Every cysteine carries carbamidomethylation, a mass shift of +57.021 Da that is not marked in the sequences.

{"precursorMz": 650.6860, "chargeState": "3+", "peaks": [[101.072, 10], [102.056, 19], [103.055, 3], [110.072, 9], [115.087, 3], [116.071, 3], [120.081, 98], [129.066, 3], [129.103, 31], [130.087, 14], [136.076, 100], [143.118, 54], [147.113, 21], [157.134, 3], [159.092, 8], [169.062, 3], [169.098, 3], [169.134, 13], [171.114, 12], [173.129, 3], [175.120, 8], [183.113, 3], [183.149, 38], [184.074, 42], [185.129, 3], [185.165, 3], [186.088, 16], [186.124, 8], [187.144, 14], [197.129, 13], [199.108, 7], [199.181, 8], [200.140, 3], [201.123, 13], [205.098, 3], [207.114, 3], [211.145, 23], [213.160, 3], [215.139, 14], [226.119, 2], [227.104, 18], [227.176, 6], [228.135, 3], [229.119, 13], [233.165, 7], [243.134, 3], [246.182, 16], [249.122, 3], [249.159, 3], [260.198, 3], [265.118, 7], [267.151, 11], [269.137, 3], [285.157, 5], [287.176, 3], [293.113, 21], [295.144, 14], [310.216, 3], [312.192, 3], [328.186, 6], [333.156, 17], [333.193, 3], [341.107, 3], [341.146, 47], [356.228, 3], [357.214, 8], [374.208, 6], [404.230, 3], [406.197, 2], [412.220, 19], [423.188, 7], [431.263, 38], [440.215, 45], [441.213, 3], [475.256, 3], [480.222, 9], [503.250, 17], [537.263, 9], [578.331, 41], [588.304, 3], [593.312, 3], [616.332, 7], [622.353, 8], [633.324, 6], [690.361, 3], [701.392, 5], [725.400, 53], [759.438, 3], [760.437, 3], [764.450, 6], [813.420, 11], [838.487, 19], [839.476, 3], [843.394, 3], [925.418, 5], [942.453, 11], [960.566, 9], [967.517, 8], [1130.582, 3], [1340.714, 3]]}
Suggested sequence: GIPENVPLYEIFFGQVK (99%)
PTMs: none; Molecular formula: C94H140N20O25; Calculated monoisotopic mass: 1949.0299 Da; Mass error: +3.2 ppm; Backbone bonds with an ion: 10 of 16; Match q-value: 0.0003; Taxon: Neurospora crassa; Residues the ladder does not order: G1-I2, P3-V6, P7-L8, G14-Q15
Ions assigned: 147.113 [y1]; 246.182 [y2]; 431.263 [y4]; 578.331 [y5]; 725.400 [y6]; 838.487 [y7]; 967.517 [y8]; 1130.582 [y9]; 1340.714 [y11]; 171.114 [b2]; 129.103 [y1-H2O]; 130.087 [y1-NH3]; 356.228 [y3-H2O]; 357.214 [y3-NH3]; 475.256 [y8-H2O 2+]; 143.118 [a2]; 285.157 [GQV internal]; 310.216 [VPL internal]; 333.156 [FGQ internal]; 341.146 [PEN internal]; 374.208 [PLY internal]; 406.197 [LYE internal]; 440.215 [PENV internal]; 480.222 [FFGQ internal]; 503.250 [PLYE internal]; 616.332 [PLYEI internal]; 101.072 [imm(Q)]; 102.056 [imm(E)]; 120.081 [imm(F)]; 136.076 [imm(Y)]

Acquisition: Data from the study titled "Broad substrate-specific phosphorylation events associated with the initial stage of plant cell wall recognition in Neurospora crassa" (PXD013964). Organism: Neurospora crassa. Experimental condition: strain: FGSC 2489; genotype: wild type; medium: Vogel's salts, pre-grown on 2% sucrose; treatment: D-galacturonic acid + L-rhamnose; dose: 1 mM each; time: 2 minute. The digestion used trypsin. Instrument of acquisition: Q Exactive.